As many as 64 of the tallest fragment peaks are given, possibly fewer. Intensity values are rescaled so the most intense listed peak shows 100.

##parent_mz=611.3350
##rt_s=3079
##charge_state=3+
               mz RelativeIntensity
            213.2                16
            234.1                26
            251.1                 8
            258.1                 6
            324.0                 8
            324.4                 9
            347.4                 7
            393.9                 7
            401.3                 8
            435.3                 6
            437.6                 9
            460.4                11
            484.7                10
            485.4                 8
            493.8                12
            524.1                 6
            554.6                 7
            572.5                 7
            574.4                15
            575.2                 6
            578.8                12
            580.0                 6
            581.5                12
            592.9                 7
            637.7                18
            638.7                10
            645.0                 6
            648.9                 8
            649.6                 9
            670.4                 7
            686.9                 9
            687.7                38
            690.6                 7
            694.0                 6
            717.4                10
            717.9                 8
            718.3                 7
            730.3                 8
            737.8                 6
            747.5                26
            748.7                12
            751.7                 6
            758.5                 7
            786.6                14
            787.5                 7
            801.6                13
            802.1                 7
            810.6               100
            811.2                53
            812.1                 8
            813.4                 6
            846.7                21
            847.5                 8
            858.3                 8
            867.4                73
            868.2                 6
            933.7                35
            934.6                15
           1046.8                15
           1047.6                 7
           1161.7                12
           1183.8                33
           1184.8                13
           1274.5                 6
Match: VLGEHLHLSVGDDLLSK (99%)
Modifications: none
Calculated mass: 1830.9840 Da
Explained intensity: 59%
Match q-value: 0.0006
Order not fixed by the main ion series: G3-E4, S16-K17
Annotation: 234.1 y2; 347.4 y3; 460.4 y4; 690.6 y6; 747.5 y7; 846.7 y8; 933.7 y9; 1046.8 y10; 524.1 y10^2+; 1183.8 y11; 648.9 y12^2+; 717.4 y13^2+; 810.6 y15^2+; 867.4 y16^2+; 578.8 y16^3+; 213.2 b2; 649.6 b6; 786.6 b7; 393.9 b7^2+; 493.8 b9^2+; 686.9 b13^2+; 801.6 y15-18^2+; 858.3 y16-18^2+; 787.5 b7 isotope; 847.5 y8 isotope; 934.6 y9 isotope; 1047.6 y10 isotope; 1184.8 y11 isotope

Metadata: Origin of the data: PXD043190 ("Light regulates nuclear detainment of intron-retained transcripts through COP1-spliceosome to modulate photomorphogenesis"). Origin (species): Arabidopsis thaliana. The sample: genotype: DCS4 overexpression (Flag tag); treatment: immunoprecipitation bait DCS4 (Flag tag). Proteins were digested with trypsin. These are HCD spectra acquired on Orbitrap Fusion. Low-resolution MS/MS; allow 0.5 m/z on fragment masses.